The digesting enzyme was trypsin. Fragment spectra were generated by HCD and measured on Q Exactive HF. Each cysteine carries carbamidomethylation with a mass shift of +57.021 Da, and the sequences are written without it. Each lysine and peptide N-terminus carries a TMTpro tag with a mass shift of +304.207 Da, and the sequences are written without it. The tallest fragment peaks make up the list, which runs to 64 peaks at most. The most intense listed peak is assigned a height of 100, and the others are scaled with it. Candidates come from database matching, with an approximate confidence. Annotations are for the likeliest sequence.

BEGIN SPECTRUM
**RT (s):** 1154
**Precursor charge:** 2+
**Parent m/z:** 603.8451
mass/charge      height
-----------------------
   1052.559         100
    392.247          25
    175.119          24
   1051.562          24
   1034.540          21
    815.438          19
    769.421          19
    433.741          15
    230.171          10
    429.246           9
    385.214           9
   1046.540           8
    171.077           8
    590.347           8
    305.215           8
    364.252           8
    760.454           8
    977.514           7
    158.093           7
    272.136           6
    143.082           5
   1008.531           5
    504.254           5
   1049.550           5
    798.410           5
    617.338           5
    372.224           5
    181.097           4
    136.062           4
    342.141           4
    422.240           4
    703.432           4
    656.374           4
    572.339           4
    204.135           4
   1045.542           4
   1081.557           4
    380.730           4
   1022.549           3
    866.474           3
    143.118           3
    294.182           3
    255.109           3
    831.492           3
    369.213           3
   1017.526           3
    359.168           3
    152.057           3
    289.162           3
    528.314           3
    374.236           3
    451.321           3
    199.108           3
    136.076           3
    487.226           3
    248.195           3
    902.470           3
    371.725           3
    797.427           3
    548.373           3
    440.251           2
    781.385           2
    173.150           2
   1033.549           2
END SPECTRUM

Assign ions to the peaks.
175.12 is y1+ | 289.16 is y2+ | 504.25 is y5+ | 617.34 is y6+ | 815.44 is y8+ | 392.25 is b1+ | 590.35 is b3+ | 703.43 is b4+ | 760.45 is b5+ | 831.49 is b6+ | 158.09 is y1-NH3+ | 272.14 is y2-NH3+ | 359.17 is y3-NH3+ | 487.23 is y5-NH3+ | 797.43 is y8-H2O+ | 798.41 is y8-NH3+ | 572.34 is b3-H2O+ | 364.25 is a1+ | 369.21 is int PTLG | 440.25 is int PTLGA | 305.22 is intact tag

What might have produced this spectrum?
SPTLGASNR
Estimated confidence: 99%
Competing matches: n/a

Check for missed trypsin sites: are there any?
Missed cleavages: none.

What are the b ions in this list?
b1, b3, b4, b5 and b6.

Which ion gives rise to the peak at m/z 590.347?
m/z 590.347 = b3+; the first 3 residues (SPT), charge 1+.

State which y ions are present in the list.
y1, y2, y5, y6 and y8.